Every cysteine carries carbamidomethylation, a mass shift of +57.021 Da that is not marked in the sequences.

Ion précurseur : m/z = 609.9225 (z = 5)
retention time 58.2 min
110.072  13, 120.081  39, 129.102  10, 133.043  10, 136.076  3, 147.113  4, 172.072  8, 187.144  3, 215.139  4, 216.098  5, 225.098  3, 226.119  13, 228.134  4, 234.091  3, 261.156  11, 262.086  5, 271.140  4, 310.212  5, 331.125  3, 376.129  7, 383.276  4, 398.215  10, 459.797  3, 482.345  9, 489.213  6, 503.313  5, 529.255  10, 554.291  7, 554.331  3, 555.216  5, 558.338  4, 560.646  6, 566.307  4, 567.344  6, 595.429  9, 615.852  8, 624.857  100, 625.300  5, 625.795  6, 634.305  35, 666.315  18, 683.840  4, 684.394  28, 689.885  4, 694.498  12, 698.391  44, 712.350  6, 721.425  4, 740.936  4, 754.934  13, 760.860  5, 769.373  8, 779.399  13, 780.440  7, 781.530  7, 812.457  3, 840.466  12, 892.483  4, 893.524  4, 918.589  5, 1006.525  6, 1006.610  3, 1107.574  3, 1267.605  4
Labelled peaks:
y1	147.113
y2	261.156
y3	398.215
y4	529.255
y5	666.315
y6	779.399
y7	892.483
y8	1006.525
y9	1107.574
y9^2+	554.291
y10	1267.605
y10^2+	634.305
y11^2+	683.840
y12^2+	712.350
y13^2+	769.373
b3	383.276
b4	482.345
b5	595.429
b6	694.498
b7	781.530
b8	918.589
b8^2+	459.797
b9^2+	503.313
b10^2+	567.344
b11^2+	624.857
b12^2+	698.391
b13^2+	754.934
b15^2+	840.466
b15^3+	560.646
y1-H2O	129.102
y10-H2O^2+	625.300
y10-NH3^2+	625.795
y13-NH3^2+	760.860
b10-H2O^2+	558.338
b11-H2O^2+	615.852
b12-NH3^2+	689.885
internal NG	172.072
internal SQ	216.098
internal SH	225.098
internal LN	228.134
internal CT-CO	234.091
internal CT	262.086
internal NGV	271.140
internal SQD	331.125
internal CTN	376.129
internal CTNI	489.213
immonium H	110.072
immonium F	120.081
immonium C(cam)	133.043
Ranking:
1) RILVLVSHSQDFLNGVCTNIIHMHNK, 99%
Mods: only the fixed ones
Molecular formula: C133H217N41O37S2
Error: -1.3 ppm
Cleavages seen: 23 of 25
Source protein: ATP-binding cassette sub-family F member 2 (ABCF2, Q9UG63)
Protein's organism: Homo sapiens
Residues whose order the peaks leave open: R1-L3

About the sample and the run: The sample material stems from Homo sapiens. Sample conditions: strain: HEK293; material: cells; method: SILAC labelling; fraction: 14. The proteins had been digested by trypsin. For these spectra the fragmentation method was HCD.